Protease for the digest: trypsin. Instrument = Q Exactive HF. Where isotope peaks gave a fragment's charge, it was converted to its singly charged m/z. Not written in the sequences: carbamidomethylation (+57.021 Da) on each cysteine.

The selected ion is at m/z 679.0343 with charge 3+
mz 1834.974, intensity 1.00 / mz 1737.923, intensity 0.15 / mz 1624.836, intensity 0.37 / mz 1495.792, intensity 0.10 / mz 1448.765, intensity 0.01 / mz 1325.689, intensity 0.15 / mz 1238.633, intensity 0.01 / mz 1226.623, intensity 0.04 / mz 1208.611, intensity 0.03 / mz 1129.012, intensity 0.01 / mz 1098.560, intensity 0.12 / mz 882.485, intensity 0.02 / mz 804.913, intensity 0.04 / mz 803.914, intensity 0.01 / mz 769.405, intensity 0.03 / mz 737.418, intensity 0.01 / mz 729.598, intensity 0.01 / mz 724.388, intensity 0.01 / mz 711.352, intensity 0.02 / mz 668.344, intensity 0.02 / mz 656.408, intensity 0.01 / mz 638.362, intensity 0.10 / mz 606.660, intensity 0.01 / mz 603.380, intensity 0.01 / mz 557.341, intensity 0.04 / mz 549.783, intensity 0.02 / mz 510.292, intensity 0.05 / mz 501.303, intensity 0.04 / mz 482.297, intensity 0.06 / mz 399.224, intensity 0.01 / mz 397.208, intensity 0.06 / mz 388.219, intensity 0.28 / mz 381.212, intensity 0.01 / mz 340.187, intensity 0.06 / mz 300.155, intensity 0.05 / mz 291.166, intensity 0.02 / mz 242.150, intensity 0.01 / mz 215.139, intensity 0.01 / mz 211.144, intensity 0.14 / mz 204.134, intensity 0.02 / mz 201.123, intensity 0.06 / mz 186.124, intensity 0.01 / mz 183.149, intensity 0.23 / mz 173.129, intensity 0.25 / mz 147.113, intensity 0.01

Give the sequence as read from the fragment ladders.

The 3+ precursor ion, m/z 679.0343, has neutral mass 2034.081 Da.

We read the y series from the C-terminus, starting from water plus a proton (19.018):
y1 147.113: +128.095 = K
y2 204.134: +57.021 = G
y3 291.166: +87.032 = S
y4 388.219: +97.053 = P
y5 501.303: +113.084 = L/I
y6 638.362: +137.059 = H
y7 769.405: +131.043 = M
y8 882.485: +113.080 = L/I
y10 1098.560: +216.075 = a gap that could be D + T, or E + S
y11 1226.623: +128.063 = Q
y12 1325.689: +99.066 = V
y14 1495.792: +170.103 = a gap that could be A + V, or G + L/I
y15 1624.836: +129.044 = E
y16 1737.923: +113.087 = L/I
y17 1834.974: +97.051 = P
From the end of the y ladder to the whole peptide (MH+): 200.11 = a gap that could be L/I + S, or T + V

Reading, N- to C-terminus: (200.11 Da)PLE(170.103 Da)VQ(216.075 Da)LMHLPSGK (unresolved stretches are given as masses). L stands for leucine or isoleucine, which have the same mass.

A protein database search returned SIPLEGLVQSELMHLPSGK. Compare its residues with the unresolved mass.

Gap 200.11 -> SI (200.116)
Gap 170.103 -> GL (170.106)
Gap 216.075 -> SE (216.075)
Total: 2034.082 Da calculated, 2034.081 Da from the precursor.

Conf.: 0.99
Peak identities: 147.113 y1; 173.129 a2; 183.149 internal IP-CO; 186.124 y2-H2O; 201.123 b2; 204.134 y2; 211.144 internal IP; 242.150 y5-H2O++; 291.166 y3; 300.155 internal LEG; 340.187 internal PLE; 388.219 y4; 397.208 internal PLEG; 399.224 internal EGLV; 501.303 y5; 510.292 internal PLEGL; 549.783 y10++; 638.362 y6; 769.405 y7; 803.914 y15-H2O++; 882.485 y8; 1098.560 y10; 1208.611 y11-H2O; 1226.623 y11; 1325.689 y12; 1495.792 y14; 1624.836 y15; 1737.923 y16; 1834.974 y17